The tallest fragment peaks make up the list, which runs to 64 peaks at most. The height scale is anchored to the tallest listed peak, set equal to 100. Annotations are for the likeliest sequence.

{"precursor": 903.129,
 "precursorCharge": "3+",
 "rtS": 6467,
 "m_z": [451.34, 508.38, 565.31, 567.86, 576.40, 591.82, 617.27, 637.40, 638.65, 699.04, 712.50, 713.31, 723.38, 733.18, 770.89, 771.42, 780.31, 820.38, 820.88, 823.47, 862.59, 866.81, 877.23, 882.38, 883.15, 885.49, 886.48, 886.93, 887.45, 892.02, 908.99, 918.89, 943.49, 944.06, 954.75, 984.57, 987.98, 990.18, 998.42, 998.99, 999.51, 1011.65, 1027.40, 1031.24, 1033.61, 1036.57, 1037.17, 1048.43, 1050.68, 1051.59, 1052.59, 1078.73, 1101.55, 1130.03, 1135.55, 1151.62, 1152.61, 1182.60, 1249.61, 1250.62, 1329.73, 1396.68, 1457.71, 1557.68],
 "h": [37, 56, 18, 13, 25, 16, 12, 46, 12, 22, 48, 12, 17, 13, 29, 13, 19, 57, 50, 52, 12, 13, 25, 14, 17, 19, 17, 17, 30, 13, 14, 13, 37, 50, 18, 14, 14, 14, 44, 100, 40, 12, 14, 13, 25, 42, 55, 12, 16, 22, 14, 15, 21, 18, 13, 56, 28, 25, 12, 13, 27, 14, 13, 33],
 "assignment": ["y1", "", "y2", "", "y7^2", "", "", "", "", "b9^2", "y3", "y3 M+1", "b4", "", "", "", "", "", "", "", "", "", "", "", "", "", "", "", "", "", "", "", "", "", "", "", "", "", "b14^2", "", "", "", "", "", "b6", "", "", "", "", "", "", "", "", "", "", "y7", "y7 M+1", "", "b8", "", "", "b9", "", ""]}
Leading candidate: [+304.2071]-AAYIYFTDFC[+57.0215]PDNLFNK[+304.2071] [99%]
Modifications: a TMTpro tag on the N-terminus, carbamidomethylation on C10 and a TMTpro tag on K17
Formula: C115[13C]14H185N23[15N]4O34S
Cleavages seen: 8 of 16
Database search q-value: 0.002
Source protein: Syntaxin-binding protein 3 (STXBP3, O00186)
Residues: 105-121
Organism: Homo sapiens
Observed mass: 2706.365 Da

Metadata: Organism: Homo sapiens. Experimental condition: material: cultured cells; mixed conditions: mesothelioma patient-derived cell lines 7T, 8T, 13T and healthy primary control cells. Proteins were digested with trypsin. The instrument was Orbitrap Fusion Lumos, and the fragmentation method was CID. Fragment tolerance: 0.5 m/z.